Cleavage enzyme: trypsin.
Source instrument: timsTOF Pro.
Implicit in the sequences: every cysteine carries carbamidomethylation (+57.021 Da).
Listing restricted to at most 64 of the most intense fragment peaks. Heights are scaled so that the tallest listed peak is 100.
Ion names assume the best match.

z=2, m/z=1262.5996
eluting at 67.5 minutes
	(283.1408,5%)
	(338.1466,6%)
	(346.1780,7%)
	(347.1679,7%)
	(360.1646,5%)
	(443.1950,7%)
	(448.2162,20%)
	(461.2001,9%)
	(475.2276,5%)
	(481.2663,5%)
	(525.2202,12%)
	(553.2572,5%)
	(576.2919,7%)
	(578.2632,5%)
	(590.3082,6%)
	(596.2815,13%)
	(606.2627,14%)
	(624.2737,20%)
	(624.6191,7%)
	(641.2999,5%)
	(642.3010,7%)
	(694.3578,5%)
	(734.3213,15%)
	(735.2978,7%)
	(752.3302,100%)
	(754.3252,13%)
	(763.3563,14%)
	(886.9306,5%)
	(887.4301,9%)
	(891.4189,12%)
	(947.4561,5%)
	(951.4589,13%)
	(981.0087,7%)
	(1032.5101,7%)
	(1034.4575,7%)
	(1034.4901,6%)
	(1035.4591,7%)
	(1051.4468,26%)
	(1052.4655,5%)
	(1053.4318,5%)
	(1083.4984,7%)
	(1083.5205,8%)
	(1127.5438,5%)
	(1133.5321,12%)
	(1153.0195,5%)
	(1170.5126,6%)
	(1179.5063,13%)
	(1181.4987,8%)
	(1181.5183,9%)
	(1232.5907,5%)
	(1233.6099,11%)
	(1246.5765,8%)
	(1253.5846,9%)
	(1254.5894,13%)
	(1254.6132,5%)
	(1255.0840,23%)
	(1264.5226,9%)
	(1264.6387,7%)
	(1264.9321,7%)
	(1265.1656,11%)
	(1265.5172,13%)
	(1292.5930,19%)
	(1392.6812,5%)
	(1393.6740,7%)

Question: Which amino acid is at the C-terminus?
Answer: R = arginine.

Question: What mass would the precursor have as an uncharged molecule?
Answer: It is 2523.185 Da, since (m/z − 1.00728) × 2 gives that value.

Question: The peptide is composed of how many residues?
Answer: 23 residues in total.

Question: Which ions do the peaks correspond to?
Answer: {"y3+": 347.17, "y4+": 448.22, "y7+": 763.36, "y9+": 891.42, "y10+": 1051.45, "y11+": 1179.51, "y12+": 1292.59, "y17++": 886.93, "y19++": 1032.51, "b3+": 360.16, "b4+": 461.20, "b5+": 624.27, "b6+": 752.33, "b9+": 1034.46, "b10+": 1133.53, "b11+": 1232.59, "b4-H2O+": 443.20, "b5-H2O+": 606.26, "b6-H2O+": 734.32, "b6-NH3+": 735.30, "parent-H2O++": 1253.58, "internal PNA": 283.14, "y17++ M+1": 887.43, "b9+ M+1": 1035.46}

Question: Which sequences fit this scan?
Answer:
#1 VMETYQPNAVVLQCGADSLTGDR (very high, 99%)

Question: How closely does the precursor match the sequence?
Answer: The calculated m/z comes out at 1262.5940, for an error of +4.5 ppm.

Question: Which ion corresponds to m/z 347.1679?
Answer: m/z 347.1679 is assigned as y3+, that is, the last 3 residues (GDR), charge 1+.

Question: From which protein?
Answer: Histone deacetylase (EDS130_LOCUS13642, A0A815HBW4, Adineta ricciae), residues 253 to 275; number of other genes with the same peptide: 1.

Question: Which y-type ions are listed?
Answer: y3, y4, y7, y9, y10, y11, y12, y17 and y19.